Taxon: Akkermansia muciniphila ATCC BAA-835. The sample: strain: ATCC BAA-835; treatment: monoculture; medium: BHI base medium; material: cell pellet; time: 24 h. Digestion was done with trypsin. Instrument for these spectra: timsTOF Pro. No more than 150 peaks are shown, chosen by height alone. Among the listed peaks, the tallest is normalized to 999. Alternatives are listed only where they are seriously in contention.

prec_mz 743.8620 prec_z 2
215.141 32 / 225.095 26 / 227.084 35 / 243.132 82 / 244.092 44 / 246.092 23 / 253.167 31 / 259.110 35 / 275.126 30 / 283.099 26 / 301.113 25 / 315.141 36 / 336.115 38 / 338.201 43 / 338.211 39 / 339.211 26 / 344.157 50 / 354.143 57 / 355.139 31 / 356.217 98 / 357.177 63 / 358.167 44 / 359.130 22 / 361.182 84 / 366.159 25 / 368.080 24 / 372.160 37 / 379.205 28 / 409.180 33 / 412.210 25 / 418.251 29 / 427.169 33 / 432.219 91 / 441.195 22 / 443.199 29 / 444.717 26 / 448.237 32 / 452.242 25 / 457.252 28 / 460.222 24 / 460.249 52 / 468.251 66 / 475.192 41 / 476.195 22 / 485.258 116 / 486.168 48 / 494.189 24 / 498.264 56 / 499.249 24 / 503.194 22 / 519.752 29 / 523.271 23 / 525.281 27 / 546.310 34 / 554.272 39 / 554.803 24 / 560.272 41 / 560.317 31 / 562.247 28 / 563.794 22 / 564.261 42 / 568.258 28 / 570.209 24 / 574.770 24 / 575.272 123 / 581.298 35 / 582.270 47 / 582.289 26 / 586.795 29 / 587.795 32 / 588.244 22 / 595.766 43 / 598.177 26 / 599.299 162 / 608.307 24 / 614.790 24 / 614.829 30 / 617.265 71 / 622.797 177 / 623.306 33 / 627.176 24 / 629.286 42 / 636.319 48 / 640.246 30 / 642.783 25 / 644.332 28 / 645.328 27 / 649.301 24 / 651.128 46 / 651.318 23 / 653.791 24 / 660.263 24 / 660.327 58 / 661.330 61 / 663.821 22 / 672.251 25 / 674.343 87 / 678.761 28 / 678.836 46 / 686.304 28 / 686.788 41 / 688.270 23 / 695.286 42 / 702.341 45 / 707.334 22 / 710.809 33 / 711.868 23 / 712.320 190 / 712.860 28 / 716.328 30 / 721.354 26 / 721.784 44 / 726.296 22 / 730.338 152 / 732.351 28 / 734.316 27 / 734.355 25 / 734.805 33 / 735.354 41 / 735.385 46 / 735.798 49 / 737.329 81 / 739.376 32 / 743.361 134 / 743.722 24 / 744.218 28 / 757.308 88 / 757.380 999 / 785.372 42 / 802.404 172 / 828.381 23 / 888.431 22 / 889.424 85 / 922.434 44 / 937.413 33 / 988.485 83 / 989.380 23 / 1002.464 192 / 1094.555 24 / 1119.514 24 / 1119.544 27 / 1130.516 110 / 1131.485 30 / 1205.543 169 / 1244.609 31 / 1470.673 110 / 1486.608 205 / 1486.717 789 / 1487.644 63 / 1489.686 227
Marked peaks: y(3) +DAR at 361.182, y(4) +A at 432.219, y(6) +EV at 660.327, y(7) +P at 757.380, y(8)^2 +M at 444.717, y(9) +N at 1002.464, y(11)^2 +LE at 622.797, b(2) +EI at 243.132, b(3) +L at 356.217, b(4) +E at 485.258, b(5) +N at 599.299, b(6) +M at 730.338, y(3)-NH3 at 344.157, y(7)-H2O at 739.376, b(5)-NH3 at 582.270, a(6) at 702.341, precursor-NH3^2 at 735.354, precursor at 1486.717, int(LEN) at 357.177
Peptide call: EILENMPEVADAR [0.99]
Calculated mass: 1485.7133 Da; Error: -2.6 ppm; Protein: Acriflavin resistance protein (Amuc_1059, B2UR00); Observed mass: 1485.709 Da